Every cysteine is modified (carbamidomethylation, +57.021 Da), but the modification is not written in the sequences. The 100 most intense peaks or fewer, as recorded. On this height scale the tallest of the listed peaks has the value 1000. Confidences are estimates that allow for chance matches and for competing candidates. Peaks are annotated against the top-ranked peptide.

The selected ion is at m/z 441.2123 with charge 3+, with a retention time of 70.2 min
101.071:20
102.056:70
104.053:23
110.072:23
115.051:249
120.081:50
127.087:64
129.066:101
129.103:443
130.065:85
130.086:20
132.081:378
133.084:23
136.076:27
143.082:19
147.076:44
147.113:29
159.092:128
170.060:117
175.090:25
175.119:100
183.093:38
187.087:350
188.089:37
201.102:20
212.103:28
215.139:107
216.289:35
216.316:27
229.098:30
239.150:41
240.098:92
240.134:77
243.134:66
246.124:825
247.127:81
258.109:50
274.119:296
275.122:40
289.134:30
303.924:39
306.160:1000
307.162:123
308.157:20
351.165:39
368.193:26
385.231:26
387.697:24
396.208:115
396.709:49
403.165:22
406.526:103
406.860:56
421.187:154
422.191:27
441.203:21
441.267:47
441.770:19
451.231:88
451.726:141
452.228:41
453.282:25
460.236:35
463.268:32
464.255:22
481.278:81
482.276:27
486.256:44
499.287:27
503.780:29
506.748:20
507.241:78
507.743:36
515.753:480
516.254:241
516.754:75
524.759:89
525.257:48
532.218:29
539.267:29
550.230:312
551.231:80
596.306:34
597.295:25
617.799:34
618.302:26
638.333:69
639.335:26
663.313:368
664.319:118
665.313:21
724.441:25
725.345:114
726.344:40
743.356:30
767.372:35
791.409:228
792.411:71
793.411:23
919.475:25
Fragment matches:
175.12 → y1+ +R
306.16 → y2+ +M
421.19 → y3+ +D
550.23 → y4+ +E
663.31 → y5+ +L
791.41 → y6+ +K
396.21 → y6++
919.48 → y7+ +Q
460.24 → y7++
307.16 → y7+++
524.76 → y8++ +E
617.80 → y9++ +W
274.12 → b2+ +SW
403.17 → b3+ +E
289.13 → y2-NH3+
532.22 → y4-H2O+
387.70 → y6-NH3++
451.73 → y7-NH3++
515.75 → y8-H2O++
246.12 → a2+
215.14 → internal LE-CO
240.10 → internal EQ-H2O
243.13 → internal LE
258.11 → internal EQ
486.26 → internal KLED
499.29 → internal EQKL
101.07 → imm(Q)
102.06 → imm(E)
104.05 → imm(M)
159.09 → imm(W)
247.13 → a2+ isotope
275.12 → b2+ isotope
396.71 → y6++ isotope
422.19 → y3+ isotope
452.23 → y7-NH3++ isotope
516.25 → y8-H2O++ isotope
516.75 → y8-H2O++ 2nd isotope
525.26 → y8++ isotope
551.23 → y4+ isotope
618.30 → y9++ isotope
664.32 → y5+ isotope
792.41 → y6+ isotope
793.41 → y6+ 2nd isotope
Peptide call: SWEQKLEDMR, probability 99%
PTMs: none
Formula: C56H88N16O19S
Intensity explained: 62%
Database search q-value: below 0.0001
Protein's organism: Mus musculus
Measured neutral mass: 1320.615 Da
Order not shown by the fragments: none

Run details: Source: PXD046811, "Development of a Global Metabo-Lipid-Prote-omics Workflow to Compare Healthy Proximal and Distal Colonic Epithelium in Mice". Sample from Mus musculus. Conditions of this sample: genotype: wild type; health: healthy. Digestion protease: trypsin. Peptides were fragmented with HCD and the spectra were recorded on Q Exactive HF-X.